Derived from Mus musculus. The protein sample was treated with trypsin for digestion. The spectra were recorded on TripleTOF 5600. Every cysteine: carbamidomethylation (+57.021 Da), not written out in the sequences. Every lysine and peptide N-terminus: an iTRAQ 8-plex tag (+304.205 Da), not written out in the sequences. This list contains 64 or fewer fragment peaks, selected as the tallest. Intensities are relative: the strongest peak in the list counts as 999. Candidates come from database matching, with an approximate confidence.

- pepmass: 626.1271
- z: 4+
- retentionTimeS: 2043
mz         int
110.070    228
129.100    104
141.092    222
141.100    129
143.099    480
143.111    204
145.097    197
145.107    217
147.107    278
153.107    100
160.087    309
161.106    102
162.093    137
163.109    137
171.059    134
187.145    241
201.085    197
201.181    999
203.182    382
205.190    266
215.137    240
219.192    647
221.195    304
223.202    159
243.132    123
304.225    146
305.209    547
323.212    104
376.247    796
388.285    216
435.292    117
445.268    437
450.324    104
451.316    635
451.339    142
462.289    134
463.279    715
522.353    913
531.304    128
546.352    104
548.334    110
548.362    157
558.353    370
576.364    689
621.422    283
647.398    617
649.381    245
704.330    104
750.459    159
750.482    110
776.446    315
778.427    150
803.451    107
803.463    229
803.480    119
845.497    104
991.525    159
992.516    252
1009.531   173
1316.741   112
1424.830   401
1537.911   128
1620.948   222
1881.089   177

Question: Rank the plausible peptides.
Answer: ASLAETDKITLEVAK [0.99]

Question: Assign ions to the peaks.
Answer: 522.353 -> y2+, 376.247 -> b1+, 463.279 -> b2+, 576.364 -> b3+, 451.316 -> y1+, 647.398 -> b4+, 305.209 -> cleaved tag, 445.268 -> b2-H2O+, 1424.830 -> b8+, 558.353 -> b3-H2O+, 776.446 -> b5+, 621.422 -> y3+, 992.516 -> b7+, 649.381 -> int. TDK, 187.145 -> int. IT-CO, 215.137 -> int. IT, 1620.948 -> b10-H2O+, 201.085 -> int. AE, 1881.089 -> b12+, 750.459 -> y4+, 548.362 -> a3+, 778.427 -> int. ETDK, 1537.911 -> b9+, 243.132 -> int. LE, 435.292 -> a2+, 548.334 -> int. DK

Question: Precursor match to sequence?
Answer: A theoretical m/z of 626.1293 puts the error at -3.5 ppm.

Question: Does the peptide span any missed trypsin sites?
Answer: 1 in total, after K8.